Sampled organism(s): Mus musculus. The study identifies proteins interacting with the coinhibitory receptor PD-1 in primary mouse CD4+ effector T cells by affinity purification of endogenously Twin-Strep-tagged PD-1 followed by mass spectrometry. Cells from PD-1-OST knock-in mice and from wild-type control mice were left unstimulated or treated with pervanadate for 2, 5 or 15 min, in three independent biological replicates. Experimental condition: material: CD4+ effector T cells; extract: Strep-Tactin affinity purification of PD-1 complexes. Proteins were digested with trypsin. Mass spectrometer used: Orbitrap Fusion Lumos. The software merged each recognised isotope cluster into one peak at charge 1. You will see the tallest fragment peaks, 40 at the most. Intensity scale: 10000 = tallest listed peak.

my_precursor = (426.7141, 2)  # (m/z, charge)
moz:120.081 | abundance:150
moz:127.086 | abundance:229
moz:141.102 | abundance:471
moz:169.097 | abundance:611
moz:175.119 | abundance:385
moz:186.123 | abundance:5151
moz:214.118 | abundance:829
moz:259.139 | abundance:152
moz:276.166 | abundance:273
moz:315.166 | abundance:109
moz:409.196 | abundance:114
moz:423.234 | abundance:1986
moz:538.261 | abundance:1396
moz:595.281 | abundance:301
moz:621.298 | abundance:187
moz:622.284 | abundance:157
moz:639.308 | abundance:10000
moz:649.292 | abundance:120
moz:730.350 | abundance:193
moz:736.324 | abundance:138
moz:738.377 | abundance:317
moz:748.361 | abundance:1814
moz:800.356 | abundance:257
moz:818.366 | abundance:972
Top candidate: NVTDFTR [almost certain]
PTMs: none
Molecular formula: C36H57N11O13
Calculated monoisotopic mass: 851.4137 Da
Mass error: -0.1 ppm
Backbone bonds with an ion: 6 of 6
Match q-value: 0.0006
Neutral mass: 851.414 Da
Order not fixed by the main ion series: none
Peak assignments: {"immonium F": 120.081, "y1": 175.119, "a2": 186.123, "b2": 214.118, "y2-NH3": 259.139, "y2": 276.166, "b3": 315.166, "y3": 423.234, "y4": 538.261, "y5-H2O": 621.298, "y5-NH3": 622.284, "y5": 639.308, "y6": 738.377}